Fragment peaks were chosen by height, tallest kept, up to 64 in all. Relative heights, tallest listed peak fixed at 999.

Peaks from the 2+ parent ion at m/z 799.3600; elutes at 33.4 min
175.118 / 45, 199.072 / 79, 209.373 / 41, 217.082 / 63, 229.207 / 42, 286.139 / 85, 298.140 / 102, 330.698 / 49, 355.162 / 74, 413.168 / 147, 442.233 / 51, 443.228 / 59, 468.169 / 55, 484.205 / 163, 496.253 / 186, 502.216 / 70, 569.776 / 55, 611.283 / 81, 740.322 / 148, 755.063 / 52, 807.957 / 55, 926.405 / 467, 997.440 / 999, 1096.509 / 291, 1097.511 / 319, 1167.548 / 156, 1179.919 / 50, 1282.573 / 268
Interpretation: ESVDAVAWEDYGTR
Certainty: 99%
Also possible: n/a
Share of listed intensity explained: 86% | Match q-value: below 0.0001 | Taxon: Ferrimicrobium acidiphilum
Interpreted peaks:
mz,ion
997.440,y8
926.405,y7
1097.511,y9 13C
1096.509,y9
1282.573,y11
496.253,y4
484.205,b5-H2O
1167.548,y10
740.322,y6
413.168,b4-H2O
298.140,b3-H2O
286.139,internal VDA
611.283,y5
199.072,b2-H2O
502.216,b5
217.082,b2
175.118,y1

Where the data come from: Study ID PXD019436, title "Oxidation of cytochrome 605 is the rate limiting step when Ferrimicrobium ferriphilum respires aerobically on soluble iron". This sample is of Ferrimicrobium acidiphilum DSM 19497 origin. The sample: strain: DSM 19497; material: cells. Digestion enzyme: trypsin. Peptides were fragmented with HCD and the spectra were recorded on Orbitrap Fusion.